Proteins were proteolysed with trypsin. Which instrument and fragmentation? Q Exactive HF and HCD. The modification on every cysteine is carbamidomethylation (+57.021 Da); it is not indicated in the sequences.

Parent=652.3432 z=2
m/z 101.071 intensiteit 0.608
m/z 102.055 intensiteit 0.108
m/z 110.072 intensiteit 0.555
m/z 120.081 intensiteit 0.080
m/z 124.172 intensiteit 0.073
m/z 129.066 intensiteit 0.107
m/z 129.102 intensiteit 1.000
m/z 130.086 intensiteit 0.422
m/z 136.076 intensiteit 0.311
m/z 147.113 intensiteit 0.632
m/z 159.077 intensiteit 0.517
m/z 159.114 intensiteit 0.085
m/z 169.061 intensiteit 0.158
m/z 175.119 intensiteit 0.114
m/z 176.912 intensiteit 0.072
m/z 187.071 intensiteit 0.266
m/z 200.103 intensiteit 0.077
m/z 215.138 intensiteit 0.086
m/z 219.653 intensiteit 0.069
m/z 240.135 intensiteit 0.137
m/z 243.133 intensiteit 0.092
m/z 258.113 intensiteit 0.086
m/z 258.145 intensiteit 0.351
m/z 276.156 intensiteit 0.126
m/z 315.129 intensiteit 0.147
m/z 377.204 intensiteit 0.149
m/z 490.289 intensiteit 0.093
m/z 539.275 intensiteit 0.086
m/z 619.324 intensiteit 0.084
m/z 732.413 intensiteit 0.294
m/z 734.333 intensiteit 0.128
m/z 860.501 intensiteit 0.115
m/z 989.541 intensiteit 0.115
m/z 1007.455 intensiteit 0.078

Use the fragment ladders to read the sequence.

Converting the precursor at m/z 652.3432 (2+) to neutral mass gives 1302.672 Da.

With water plus a proton (19.018) as the starting point, the y ladder from the C-terminus reads:
y1 147.113: +128.095 = K
y2 276.156: +129.043 = E
y3 377.204: +101.048 = T
y4 490.289: +113.085 = L/I
y5 619.324: +129.035 = E
y6 732.413: +113.089 = L/I
y7 860.501: +128.088 = K
y8 989.541: +129.040 = E
Subtracting the last y ion from MH+: 314.14 = a gap that could be Q + W

We read the b series from the N-terminus, starting from a proton (1.007):
b(n) 187.071: +186.064 = a gap that could be W, or A + D, or E + G
b(n) 315.129: +128.058 = Q

So far the sequence reads [186.064]QEKLELTEK, with masses in place of the unread parts. L = Leu or Ile.

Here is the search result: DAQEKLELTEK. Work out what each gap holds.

186.064 Da is DA, whose residues add up to 186.064.
The whole peptide comes to 1302.667 Da, against 1302.672 measured.

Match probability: 99%
Peak annotations: 147.11 -> y1, 276.16 -> y2, 377.20 -> y3, 490.29 -> y4, 619.32 -> y5, 732.41 -> y6, 860.50 -> y7, 989.54 -> y8, 187.07 -> b2, 315.13 -> b3, 129.10 -> y1-H2O, 130.09 -> y1-NH3, 258.15 -> y2-H2O, 169.06 -> b2-H2O, 159.08 -> a2, 200.10 -> int. AQ, 215.14 -> int. LT, 243.13 -> int. LE, 101.07 -> Imm-Q, 102.06 -> Imm-E